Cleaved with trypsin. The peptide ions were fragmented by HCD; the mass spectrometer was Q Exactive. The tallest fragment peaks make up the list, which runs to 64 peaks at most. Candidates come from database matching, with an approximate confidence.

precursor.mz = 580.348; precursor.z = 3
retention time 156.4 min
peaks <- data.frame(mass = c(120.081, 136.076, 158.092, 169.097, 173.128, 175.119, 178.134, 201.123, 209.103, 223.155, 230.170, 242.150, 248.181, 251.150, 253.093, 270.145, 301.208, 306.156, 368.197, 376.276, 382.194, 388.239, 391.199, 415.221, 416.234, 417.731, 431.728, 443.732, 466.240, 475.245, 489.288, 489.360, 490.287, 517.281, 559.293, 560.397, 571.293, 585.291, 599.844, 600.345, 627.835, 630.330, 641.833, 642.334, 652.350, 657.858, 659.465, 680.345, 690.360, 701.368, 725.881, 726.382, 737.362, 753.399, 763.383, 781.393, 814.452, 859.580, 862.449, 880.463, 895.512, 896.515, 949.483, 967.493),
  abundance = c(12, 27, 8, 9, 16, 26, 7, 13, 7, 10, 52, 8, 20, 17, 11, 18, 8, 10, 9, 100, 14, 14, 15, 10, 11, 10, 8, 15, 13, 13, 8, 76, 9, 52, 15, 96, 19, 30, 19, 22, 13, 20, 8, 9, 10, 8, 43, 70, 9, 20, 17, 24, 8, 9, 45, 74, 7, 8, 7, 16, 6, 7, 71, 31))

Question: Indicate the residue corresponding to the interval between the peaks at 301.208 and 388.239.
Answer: The peaks are 87.031 apart, matching serine (S) with residue mass 87.032.

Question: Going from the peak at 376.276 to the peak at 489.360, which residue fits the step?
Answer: The difference is 113.084, which corresponds to leucine or isoleucine (L/I), residue mass 113.084.

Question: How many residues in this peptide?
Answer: It has 12 residues.

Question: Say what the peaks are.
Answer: immonium Y at 136.076, internal-TV-CO at 173.128, internal-TV at 201.123, tag ion at 230.170, b1+ at 301.208, y1+ at 376.276, b2+ at 388.239, a3+ at 489.288, y2+ at 489.360, b3+ at 517.281, y3+ at 560.397, a4+ at 652.350, y4+ at 659.465, b4+ at 680.345, a5+ at 753.399, b5-H2O+ at 763.383, b5+ at 781.393, y6+ at 859.580, b6-H2O+ at 862.449, b6+ at 880.463, b7-H2O+ at 949.483, b7+ at 967.493

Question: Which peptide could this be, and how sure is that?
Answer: (tmt)-ASEYTVSLVAIK(tmt), probability 99%

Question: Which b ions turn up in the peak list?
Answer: b1, b2, b3, b4, b5, b6 and b7.

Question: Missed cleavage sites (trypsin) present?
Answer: No, none.

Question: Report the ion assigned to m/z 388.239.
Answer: m/z 388.239 represents b2+, namely the first 2 residues (AS), charge 1+.

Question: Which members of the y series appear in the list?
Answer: y1, y2, y3, y4 and y6.